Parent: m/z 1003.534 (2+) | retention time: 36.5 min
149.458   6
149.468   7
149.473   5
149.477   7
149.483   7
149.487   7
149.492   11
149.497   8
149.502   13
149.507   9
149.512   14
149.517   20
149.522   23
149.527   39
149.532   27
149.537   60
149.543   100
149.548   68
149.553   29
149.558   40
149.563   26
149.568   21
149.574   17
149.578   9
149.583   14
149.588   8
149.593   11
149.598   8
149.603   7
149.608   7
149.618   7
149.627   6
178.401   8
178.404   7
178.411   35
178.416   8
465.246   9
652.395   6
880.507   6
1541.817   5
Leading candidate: (tmtpro)-C(cam)PSSYNILDNSK(tmtpro)
Estimated confidence: probable
Next best: -
Monoisotopic mass: 2005.0436 Da | Explained intensity: 4% | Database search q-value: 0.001 | Protein match: 7-methylguanosine phosphate-specific 5'-nucleotidase (NT5C3B, Q969T7) | Observed mass: 2005.053 Da | Order not fixed by the main ion series: P2-I7, L8-D9, N10-K12
Peak assignments: 465.25 -> b1, 652.40 -> y3, 880.51 -> y5, 1541.82 -> y11

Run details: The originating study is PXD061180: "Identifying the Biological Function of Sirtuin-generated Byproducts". The sample is from Homo sapiens. Recorded for this sample: strain: HCT116; material: cell lysate; extract: soluble fraction after 48-58 °C heat gradient; multiplexed treatments: water control, O-acetyl-ADP-ribose, ADP-ribose, nicotinamide, NAD, AMP (1 mM each). Proteolytic enzyme: trypsin. Spectra from Orbitrap Fusion Lumos, fragmentation method HCD.